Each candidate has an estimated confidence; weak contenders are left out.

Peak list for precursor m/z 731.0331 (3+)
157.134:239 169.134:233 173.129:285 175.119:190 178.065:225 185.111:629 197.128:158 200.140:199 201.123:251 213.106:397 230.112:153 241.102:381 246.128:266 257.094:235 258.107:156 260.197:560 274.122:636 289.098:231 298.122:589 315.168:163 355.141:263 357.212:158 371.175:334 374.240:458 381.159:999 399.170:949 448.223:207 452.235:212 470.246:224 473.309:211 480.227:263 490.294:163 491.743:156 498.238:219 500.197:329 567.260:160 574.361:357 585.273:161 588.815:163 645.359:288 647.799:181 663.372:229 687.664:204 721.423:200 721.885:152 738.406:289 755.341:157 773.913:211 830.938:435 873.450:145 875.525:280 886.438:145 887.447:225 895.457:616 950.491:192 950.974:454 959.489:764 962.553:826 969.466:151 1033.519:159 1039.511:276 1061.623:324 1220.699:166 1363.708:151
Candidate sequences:
- LC[Carbamidomethyl]QENAWLRDELSSTQIK: 0.99
Bonds covered: 10 of 17 | Species: Caenorhabditis elegans | Precursor neutral mass: 2190.077 Da
Identified fragments:
157.134 239 none
169.134 233 none
173.129 285 none
175.119 190 none
178.065 225 none
185.111 629 none
197.128 158 none
200.140 199 none
201.123 251 none
213.106 397 none
230.112 153 none
241.102 381 none
246.128 266 a2
257.094 235 none
258.107 156 none
260.197 560 y2
274.122 636 b2
289.098 231 none
298.122 589 none
315.168 163 none
355.141 263 none
357.212 158 none
371.175 334 none
374.240 458 none
381.159 999 none
399.170 949 none
448.223 207 none
452.235 212 none
470.246 224 none
473.309 211 none
480.227 263 none
490.294 163 none
491.743 156 none
498.238 219 none
500.197 329 none
567.260 160 none
574.361 357 none
585.273 161 none
588.815 163 y10²⁺
645.359 288 y11²⁺
647.799 181 none
663.372 229 y6
687.664 204 none
721.423 200 none
721.885 152 none
738.406 289 y12²⁺
755.341 157 none
773.913 211 y13²⁺
830.938 435 y14²⁺
873.450 145 none
875.525 280 none
886.438 145 y15-H2O²⁺
887.447 225 none
895.457 616 y15²⁺
950.491 192 y16-H2O²⁺
950.974 454 y16-NH3²⁺
959.489 764 y16²⁺
962.553 826 none
969.466 151 none
1033.519 159 none
1039.511 276 y17²⁺
1061.623 324 none
1220.699 166 none
1363.708 151 none

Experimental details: The study covers Caenorhabditis elegans and Homo sapiens. The proteins had been digested by trypsin. MS2 spectra: HCD, acquired on Q Exactive HF.